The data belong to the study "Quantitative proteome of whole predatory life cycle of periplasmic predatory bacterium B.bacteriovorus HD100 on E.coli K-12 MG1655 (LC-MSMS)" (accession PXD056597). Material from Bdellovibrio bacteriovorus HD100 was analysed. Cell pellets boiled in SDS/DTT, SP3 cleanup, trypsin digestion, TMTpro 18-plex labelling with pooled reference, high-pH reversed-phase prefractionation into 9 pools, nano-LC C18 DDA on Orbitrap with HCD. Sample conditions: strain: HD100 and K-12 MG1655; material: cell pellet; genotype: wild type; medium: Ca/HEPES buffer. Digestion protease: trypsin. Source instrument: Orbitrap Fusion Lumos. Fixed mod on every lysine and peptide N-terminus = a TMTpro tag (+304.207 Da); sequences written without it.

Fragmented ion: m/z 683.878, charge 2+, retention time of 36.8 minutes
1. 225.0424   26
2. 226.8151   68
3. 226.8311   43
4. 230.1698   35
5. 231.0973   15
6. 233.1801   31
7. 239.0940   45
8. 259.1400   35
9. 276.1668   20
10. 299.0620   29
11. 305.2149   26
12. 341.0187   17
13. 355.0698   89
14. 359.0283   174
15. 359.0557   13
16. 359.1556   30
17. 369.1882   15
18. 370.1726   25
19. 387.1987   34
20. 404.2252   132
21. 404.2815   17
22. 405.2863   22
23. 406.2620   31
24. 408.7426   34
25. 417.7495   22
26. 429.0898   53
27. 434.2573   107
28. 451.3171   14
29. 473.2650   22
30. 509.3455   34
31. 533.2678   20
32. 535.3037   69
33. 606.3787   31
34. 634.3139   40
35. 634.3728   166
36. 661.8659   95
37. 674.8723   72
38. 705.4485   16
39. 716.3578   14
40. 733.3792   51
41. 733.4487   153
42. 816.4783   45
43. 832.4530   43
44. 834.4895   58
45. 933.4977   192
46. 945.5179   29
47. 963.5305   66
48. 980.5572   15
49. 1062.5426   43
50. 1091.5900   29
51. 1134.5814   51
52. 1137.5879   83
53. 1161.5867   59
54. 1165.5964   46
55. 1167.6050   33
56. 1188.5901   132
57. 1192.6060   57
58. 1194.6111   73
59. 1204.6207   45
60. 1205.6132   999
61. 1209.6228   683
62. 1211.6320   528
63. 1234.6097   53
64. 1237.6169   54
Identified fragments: {"y2": 276.1668, "y3": 404.2252, "y4": 533.2678, "y5": 634.3139, "y6": 733.3792, "y7": 832.4530, "y8": 933.4977, "b1": 434.2573, "b2": 535.3037, "b3": 634.3728, "b4": 733.4487, "b5": 834.4895, "b6": 963.5305, "b7": 1091.5900, "y2-17": 259.1400, "y3-17": 387.1987, "y6-17": 716.3578, "b5-18": 816.4783, "b6-18": 945.5179, "a1": 406.2620, "a3": 606.3787, "a4": 705.4485, "parent-18^2": 674.8723, "internal TEQ": 359.1556, "tag ion": 305.2149}
Top candidate: ETVVTEQTR
Certainty: 99%
PTMs: only the fixed ones; Elemental formula: C51[13C]7H100N14[15N]2O21; Theoretical neutral mass: 1365.7424 Da; Intensity explained: 28%; Cleavages seen: 7 of 8; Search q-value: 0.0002; Protein's organism: Bdellovibrio bacteriovorus; Residues the ladder does not order: T8-R9